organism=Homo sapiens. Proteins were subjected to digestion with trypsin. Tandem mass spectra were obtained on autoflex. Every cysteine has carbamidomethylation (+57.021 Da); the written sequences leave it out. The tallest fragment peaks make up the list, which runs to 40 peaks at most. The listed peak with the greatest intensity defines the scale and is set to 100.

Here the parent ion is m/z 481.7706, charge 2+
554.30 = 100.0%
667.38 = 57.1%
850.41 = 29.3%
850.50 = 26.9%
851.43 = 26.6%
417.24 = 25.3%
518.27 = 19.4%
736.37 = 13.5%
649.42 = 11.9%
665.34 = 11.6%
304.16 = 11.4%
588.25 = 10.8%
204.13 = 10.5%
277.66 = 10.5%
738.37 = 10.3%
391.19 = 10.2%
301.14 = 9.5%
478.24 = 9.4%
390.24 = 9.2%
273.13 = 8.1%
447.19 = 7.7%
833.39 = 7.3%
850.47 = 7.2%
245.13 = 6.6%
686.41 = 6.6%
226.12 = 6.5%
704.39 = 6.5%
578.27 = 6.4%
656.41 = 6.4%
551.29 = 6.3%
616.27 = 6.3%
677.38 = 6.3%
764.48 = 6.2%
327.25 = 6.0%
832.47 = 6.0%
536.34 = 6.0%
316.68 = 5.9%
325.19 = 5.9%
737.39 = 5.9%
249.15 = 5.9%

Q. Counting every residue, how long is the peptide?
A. Number of residues: 8.

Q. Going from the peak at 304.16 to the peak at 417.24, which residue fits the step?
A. Observed difference: 113.08. Matching residue: leucine or isoleucine (L/I). Residue mass: 113.08.

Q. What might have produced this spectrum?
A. (-17.03)-QAILHLER (near certain)

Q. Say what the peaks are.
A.
y2 304.16
y3 417.24
y4 554.30
y4²⁺ 277.66
y5 667.38
y5-H2O²⁺ 325.19

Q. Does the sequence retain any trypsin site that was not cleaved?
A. None.